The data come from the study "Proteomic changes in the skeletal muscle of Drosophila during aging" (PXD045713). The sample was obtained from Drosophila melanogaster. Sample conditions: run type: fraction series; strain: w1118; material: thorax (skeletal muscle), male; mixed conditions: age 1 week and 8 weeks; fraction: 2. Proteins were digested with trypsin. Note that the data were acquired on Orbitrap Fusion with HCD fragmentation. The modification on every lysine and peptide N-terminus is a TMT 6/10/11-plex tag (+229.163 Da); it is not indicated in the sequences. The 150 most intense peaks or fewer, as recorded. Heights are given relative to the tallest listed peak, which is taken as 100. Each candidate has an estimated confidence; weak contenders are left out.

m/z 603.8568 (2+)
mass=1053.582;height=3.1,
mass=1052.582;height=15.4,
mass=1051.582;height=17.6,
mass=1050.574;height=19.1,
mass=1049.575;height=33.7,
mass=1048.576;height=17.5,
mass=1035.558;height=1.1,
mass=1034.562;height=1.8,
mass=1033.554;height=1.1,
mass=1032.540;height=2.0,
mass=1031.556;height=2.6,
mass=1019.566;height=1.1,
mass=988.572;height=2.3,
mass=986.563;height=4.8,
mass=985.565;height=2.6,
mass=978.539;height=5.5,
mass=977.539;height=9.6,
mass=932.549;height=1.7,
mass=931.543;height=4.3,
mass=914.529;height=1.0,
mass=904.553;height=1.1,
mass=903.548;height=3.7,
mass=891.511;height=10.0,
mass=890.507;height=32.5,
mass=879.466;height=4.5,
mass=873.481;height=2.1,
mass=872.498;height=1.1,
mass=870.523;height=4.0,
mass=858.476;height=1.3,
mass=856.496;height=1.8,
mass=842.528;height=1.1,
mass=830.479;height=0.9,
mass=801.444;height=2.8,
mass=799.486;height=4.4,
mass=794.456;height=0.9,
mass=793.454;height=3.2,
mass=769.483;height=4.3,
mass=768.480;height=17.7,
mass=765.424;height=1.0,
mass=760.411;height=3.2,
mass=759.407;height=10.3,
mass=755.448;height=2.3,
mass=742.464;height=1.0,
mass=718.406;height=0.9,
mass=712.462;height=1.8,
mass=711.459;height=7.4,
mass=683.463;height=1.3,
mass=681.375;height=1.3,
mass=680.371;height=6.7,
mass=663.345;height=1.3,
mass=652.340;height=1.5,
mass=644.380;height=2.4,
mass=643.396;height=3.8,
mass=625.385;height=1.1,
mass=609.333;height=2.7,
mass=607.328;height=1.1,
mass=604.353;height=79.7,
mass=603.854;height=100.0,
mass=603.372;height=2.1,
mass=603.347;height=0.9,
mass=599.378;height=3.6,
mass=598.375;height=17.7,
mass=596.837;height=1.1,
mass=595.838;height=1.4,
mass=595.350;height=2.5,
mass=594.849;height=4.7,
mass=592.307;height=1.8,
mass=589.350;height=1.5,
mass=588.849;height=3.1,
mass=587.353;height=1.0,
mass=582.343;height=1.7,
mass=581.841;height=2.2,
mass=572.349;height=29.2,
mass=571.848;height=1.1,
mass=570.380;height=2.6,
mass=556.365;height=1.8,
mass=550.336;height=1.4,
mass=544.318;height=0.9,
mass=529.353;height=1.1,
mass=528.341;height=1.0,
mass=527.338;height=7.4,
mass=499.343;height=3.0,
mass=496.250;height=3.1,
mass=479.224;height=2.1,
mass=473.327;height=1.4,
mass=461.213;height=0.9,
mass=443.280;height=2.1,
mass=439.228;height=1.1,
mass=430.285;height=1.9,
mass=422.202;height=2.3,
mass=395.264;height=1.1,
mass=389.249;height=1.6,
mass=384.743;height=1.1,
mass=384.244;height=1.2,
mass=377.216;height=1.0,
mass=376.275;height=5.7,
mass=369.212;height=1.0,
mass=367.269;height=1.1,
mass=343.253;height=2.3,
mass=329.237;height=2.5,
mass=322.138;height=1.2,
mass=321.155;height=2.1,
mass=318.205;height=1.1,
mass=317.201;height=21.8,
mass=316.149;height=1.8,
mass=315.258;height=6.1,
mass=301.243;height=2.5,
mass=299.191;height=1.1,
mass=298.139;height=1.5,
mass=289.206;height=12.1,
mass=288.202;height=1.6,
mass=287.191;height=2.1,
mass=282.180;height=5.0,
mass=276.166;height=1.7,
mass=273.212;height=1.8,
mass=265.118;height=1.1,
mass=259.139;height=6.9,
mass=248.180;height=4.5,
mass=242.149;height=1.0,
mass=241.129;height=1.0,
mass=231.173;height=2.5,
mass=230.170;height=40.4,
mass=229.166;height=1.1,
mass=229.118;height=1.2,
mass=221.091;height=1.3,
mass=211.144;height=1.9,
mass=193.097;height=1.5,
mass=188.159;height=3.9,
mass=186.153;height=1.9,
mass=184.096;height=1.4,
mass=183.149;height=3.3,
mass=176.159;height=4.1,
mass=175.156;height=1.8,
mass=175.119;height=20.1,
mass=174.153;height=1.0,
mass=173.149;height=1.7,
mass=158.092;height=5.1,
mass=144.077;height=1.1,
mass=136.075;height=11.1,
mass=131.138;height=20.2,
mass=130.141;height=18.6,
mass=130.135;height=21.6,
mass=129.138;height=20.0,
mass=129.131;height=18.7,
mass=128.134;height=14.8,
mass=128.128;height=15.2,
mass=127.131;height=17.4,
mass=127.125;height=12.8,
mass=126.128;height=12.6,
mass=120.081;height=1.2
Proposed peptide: SPIALGYTR
Probability: 99%
Other contenders: none close
PTMs: only the fixed ones | Elemental formula: C52[13C]4H92N13[15N]O15 | Precursor error: +1.6 ppm | Explained intensity: 68% | Protein's organism: Drosophila melanogaster | Order not shown by the fragments: none
Assignments: precursor++ = 603.854 | precursor++ 13C = 604.353 | intact tag = 230.170 | y8 = 890.507 | b1 = 317.201 | tag reporter = 130.135 | tag reporter = 131.138 | y1 = 175.119 | tag reporter = 129.138 | tag reporter = 129.131 | tag reporter = 130.141 | b6 = 768.480 | b4 = 598.375 | tag reporter = 127.131 | tag reporter = 128.128 | tag reporter = 128.134 | tag reporter = 127.125 | tag reporter = 126.128 | a1 = 289.206 | Imm-Y = 136.075 | y8 13C = 891.511 | b5 = 711.459 | b3 = 527.338 | y2-NH3 = 259.139 | y6 = 680.371 | y1-NH3 = 158.092 | int PIA = 282.180 | precursor-H2O++ = 594.849 | b6 13C = 769.483 | b7 = 931.543 | a7 = 903.548 | b4 13C = 599.378 | int PI-CO = 183.149 | y7 = 793.454 | y4 = 496.250 | a3 = 499.343 | y5 = 609.333 | a4 = 570.380 | intact tag 13C = 231.173 | precursor-H2O++ 13C = 595.350 | y3-NH3 = 422.202 | y4-NH3 = 479.224 | y8-NH3 = 873.481 | int PI = 211.144 | b5 13C = 712.462 | y5-NH3 = 592.307 | b7 13C = 932.549 | y2 = 276.166 | int GY-CO = 193.097 | y6-NH3 = 663.345 | y6 13C = 681.375 | int GY = 221.091 | a5 = 683.463 | int GYT = 322.138 | b1 13C = 318.205 | int YT = 265.118 | int PIAL = 395.264 | y3 = 439.228 | a7 13C = 904.553 | y8-H2O = 872.498 | b3 13C = 528.341 | int ALG = 242.149 | y7 13C = 794.456
Apparently also in the isolation window: VNLSVGAYR/2 at m/z 604.35, with b2 = 443.280 | b3 = 556.365 | b4 = 643.396 | y6 = 652.340 | b5 = 742.464 | y7 = 765.424 | b6 = 799.486 | b7 = 870.523 | y8 = 879.466